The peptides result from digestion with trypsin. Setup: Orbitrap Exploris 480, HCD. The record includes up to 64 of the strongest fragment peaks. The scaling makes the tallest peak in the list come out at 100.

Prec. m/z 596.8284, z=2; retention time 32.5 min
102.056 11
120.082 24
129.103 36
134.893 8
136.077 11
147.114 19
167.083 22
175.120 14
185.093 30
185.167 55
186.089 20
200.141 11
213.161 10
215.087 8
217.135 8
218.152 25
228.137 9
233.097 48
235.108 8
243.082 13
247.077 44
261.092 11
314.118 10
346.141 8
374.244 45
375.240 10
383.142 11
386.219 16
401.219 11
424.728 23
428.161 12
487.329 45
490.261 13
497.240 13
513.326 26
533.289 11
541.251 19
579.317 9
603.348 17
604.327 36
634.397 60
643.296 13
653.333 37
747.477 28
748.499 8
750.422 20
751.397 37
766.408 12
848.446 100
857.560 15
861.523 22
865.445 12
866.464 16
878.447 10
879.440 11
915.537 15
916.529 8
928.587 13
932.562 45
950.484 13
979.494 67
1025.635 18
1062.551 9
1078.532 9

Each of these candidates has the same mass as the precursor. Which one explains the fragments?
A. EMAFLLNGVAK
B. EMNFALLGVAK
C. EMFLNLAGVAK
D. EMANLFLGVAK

Candidate D: EMANLFLGVAK.

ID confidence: 0.99
Peak identities: 102.056 -> a1+, 120.082 -> F immonium, 129.103 -> y1-H2O+, 147.114 -> y1+, 200.141 -> y2-H2O+, 218.152 -> y2+, 228.137 -> internal GVA, 233.097 -> a2+, 243.082 -> b2-H2O+, 261.092 -> b2+, 314.118 -> b3-H2O+, 374.244 -> y4+, 428.161 -> b4-H2O+, 487.329 -> y5+, 541.251 -> b5-H2O+, 634.397 -> y6+, 747.477 -> y7+, 861.523 -> y8+, 915.537 -> y9-NH3+, 932.562 -> y9+